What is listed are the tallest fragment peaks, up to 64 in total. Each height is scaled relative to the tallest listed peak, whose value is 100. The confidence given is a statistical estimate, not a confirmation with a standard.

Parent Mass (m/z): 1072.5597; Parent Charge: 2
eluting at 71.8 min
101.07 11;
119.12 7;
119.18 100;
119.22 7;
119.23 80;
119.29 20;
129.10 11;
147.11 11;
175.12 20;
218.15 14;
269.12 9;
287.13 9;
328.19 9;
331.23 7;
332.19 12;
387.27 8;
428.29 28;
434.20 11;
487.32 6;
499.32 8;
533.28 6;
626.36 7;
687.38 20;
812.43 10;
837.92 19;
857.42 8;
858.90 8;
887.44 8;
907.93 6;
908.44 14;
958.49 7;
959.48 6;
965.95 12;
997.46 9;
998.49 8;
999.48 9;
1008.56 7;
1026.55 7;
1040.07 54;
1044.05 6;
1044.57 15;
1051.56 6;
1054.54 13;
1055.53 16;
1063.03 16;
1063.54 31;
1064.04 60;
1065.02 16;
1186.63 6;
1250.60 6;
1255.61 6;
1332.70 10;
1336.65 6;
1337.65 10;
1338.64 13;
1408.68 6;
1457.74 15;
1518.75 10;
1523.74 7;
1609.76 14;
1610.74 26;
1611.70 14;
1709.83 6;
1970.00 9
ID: LLNERGEFLNAAEGNEVLR [0.99]
Mods: none; Formula: C92H150N28O31; Calculated mass: 2143.1022 Da; Mass error: +1.2 ppm; Intensity explained: 29%; Bond coverage: 9 of 18; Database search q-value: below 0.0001; Precursor neutral mass: 2143.105 Da; Order taken from the database: L1-E4, G6-E7, L9-N10, A12-E13, G14-E16, V17-L18
Marked peaks:
101.07 11 <?>;
119.12 7 <?>;
119.18 100 <?>;
119.22 7 <?>;
119.23 80 <?>;
119.29 20 <?>;
129.10 11 <?>;
147.11 11 <?>;
175.12 20 <y1>;
218.15 14 <?>;
269.12 9 <?>;
287.13 9 <?>;
328.19 9 <?>;
331.23 7 <?>;
332.19 12 <?>;
387.27 8 <y3>;
428.29 28 <?>;
434.20 11 <?>;
487.32 6 <?>;
499.32 8 <?>;
533.28 6 <?>;
626.36 7 <b5>;
687.38 20 <y6>;
812.43 10 <b7>;
837.92 19 <y15 2+>;
857.42 8 <?>;
858.90 8 <?>;
887.44 8 <y8>;
907.93 6 <?>;
908.44 14 <?>;
958.49 7 <y9>;
959.48 6 <b8>;
965.95 12 <?>;
997.46 9 <?>;
998.49 8 <?>;
999.48 9 <?>;
1008.56 7 <?>;
1026.55 7 <?>;
1040.07 54 <?>;
1044.05 6 <?>;
1044.57 15 <?>;
1051.56 6 <?>;
1054.54 13 <y10-H2O>;
1055.53 16 <y10-NH3>;
1063.03 16 <?>;
1063.54 31 <prec-H2O 2+>;
1064.04 60 <prec-NH3 2+>;
1065.02 16 <?>;
1186.63 6 <b10>;
1250.60 6 <?>;
1255.61 6 <?>;
1332.70 10 <y12>;
1336.65 6 <?>;
1337.65 10 <?>;
1338.64 13 <?>;
1408.68 6 <?>;
1457.74 15 <b13>;
1518.75 10 <y14>;
1523.74 7 <?>;
1609.76 14 <?>;
1610.74 26 <?>;
1611.70 14 <?>;
1709.83 6 <?>;
1970.00 9 <b18>

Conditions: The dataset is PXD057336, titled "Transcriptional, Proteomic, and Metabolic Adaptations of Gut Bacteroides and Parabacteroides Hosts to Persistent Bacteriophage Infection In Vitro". Proteins were digested with trypsin. MS instrument: Orbitrap Exploris 480 | fragmentation: HCD.